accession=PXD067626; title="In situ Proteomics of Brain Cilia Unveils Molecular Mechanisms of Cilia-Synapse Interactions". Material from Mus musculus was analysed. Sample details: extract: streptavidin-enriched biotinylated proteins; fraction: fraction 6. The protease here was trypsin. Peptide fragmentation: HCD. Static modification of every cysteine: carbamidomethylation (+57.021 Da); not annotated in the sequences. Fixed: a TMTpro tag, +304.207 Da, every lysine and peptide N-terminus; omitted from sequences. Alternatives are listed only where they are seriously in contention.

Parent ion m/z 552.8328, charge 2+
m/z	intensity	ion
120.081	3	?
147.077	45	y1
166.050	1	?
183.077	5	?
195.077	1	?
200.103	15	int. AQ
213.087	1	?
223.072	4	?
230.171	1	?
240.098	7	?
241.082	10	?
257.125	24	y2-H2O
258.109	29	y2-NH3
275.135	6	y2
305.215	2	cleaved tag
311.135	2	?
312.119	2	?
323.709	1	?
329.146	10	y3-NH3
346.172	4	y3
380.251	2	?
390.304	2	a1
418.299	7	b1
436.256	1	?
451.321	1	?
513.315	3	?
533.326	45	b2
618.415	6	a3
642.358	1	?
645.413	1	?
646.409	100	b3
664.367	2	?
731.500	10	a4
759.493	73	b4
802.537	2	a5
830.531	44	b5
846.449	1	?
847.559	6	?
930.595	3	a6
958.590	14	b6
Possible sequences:
1. LDLIAQQ - near certain
Formula: C43[13C]7H86N10[15N]2O15
Monoisotopic mass: 1103.6511 Da
Precursor error: -0.1 ppm
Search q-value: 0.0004
Precursor neutral mass: 1103.651 Da